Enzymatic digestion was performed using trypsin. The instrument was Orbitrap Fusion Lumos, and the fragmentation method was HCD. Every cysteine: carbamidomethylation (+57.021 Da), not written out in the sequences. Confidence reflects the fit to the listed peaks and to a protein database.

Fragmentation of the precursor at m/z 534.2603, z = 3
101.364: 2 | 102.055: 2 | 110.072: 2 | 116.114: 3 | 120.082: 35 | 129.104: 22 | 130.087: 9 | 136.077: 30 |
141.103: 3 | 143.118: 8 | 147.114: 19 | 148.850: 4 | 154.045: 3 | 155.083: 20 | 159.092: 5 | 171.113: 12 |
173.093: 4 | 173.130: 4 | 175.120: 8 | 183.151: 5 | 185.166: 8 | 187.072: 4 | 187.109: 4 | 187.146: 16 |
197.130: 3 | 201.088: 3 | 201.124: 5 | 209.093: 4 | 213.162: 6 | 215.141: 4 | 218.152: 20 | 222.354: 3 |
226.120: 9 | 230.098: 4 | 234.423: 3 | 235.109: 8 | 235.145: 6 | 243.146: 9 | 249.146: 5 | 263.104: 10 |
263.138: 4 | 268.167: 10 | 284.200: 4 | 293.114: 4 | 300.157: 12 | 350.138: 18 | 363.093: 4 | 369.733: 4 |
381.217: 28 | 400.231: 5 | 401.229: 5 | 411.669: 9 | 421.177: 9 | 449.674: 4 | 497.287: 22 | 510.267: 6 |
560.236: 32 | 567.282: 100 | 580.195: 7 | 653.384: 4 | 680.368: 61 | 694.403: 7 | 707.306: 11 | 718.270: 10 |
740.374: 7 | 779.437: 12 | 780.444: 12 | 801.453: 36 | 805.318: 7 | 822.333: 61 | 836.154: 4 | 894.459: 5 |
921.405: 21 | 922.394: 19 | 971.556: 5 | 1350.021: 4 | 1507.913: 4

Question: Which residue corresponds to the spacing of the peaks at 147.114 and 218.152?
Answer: Taking the difference yields 71.038, in agreement with alanine (A), residue mass 71.037.

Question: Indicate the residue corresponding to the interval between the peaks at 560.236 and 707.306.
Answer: Here the gap is 147.070, a match for phenylalanine (F) with its residue mass of 147.068.

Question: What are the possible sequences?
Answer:
1) NKSDDFDVIGEYAK | 99%

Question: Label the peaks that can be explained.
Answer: y5 at 567.282, y6 at 680.368, b7 at 822.333, Imm-F at 120.082, b5 at 560.236, Imm-Y at 136.077, y3 at 381.217, y1-H2O at 129.104, b8 at 921.405, y2 at 218.152, y1 at 147.114, int(GEY) at 350.138, int(IG) at 171.113, y7 isotope at 780.444, y7 at 779.437, int(IGE) at 300.157, b6 at 707.306, int(DF) at 263.104, y1-NH3 at 130.087, b2-NH3 at 226.120, int(GEYA) at 421.177, b2 at 243.146, b7 2+ at 411.669, int(YA) at 235.109, int(VI-CO) at 185.166, int(IG-CO) at 143.118, int(VI) at 213.162, y8 at 894.459, y2-NH3 at 201.124, int(EY) at 293.114, int(GE) at 187.072, Imm-E at 102.055